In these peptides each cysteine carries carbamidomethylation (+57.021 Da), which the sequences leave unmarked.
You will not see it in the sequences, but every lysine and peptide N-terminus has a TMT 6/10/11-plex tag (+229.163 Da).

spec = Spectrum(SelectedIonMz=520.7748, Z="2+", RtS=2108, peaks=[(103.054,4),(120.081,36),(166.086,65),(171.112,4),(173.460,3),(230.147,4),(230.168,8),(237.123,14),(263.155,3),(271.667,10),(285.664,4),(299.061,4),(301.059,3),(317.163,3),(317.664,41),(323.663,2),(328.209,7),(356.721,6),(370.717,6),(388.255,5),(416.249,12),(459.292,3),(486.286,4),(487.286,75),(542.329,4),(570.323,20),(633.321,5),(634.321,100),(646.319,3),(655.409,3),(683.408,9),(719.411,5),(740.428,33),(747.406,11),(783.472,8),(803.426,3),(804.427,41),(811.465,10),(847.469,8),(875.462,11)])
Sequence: WAM[Oxidation]LGAF - 99%
Modifications: oxidation on M3
Calculated monoisotopic mass: 1039.5364 Da
Error: -1.3 ppm
Share of listed intensity explained: 78%
Organism: Arabidopsis thaliana
Precursor neutral mass: 1039.535 Da
Peptide ends: one end was not made by the enzyme
Residues whose order the peaks leave open: none
Peak assignments: {"y1 +F": 166.086, "y2 +A": 237.123, "b1 +W": 416.249, "b2 +A": 487.286, "b3 +M[Oxidation]": 634.321, "b4 +L": 747.406, "b5 +G": 804.427, "b6 +A": 875.462, "b3-CH4SO": 570.323, "b4-CH4SO": 683.408, "b5-CH4SO": 740.428, "b6-CH4SO": 811.465, "a1": 388.255, "a2": 459.292, "a4": 719.411, "a6": 847.469, "internal LG": 171.112, "imm(F)": 120.081, "whole tag": 230.168}

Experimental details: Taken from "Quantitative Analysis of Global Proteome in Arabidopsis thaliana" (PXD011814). The analysed material came from Arabidopsis thaliana. Sample details: material: seedling. Cleavage enzyme: trypsin. Fragmentation was carried out by HCD, with Q Exactive as the instrument.